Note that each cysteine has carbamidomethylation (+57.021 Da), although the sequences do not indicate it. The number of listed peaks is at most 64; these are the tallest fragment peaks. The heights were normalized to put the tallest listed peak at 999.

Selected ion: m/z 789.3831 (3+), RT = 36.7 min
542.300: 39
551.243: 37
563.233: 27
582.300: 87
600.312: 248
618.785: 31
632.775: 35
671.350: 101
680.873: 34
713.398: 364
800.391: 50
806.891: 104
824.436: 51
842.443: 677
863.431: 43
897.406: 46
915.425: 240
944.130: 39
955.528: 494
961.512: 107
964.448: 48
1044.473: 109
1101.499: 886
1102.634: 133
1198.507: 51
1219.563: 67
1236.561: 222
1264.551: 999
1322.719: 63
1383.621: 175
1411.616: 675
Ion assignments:
b5: 542.300
b10(2+): 551.243
y5-18: 582.300
y5: 600.312
b11(2+): 632.775
b6: 671.350
y6: 713.398
b7: 800.391
y7-18: 824.436
y7: 842.443
b8-18: 897.406
b8: 915.425
y8: 955.528
b9: 1044.473
b10: 1101.499
a11: 1236.561
b11: 1264.551
a12: 1383.621
b12: 1411.616
Interpretation: RASNLEEDEGYFLELQPAER
Assignment confidence: near certain
Mods: none
Molecular formula: C102H156N28O37
Calculated monoisotopic mass: 2365.1186 Da
Share of listed intensity explained: 88%
Backbone bonds with an ion: 11 of 19
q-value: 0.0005
Precursor neutral mass: 2365.127 Da
Stretches of unproven order: R1-L5, Q16-R20

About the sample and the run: Organism(s): Arabidopsis thaliana. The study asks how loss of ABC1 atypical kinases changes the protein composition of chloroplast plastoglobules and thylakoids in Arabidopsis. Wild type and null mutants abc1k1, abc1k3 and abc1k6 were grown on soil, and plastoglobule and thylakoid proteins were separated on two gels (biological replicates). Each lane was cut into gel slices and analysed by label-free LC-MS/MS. Sample conditions: strain: Col-0; time: 2.5 weeks growth; medium: soil, 16 hour photoperiod. Digestion enzyme: trypsin. Acquisition was done on Q Exactive.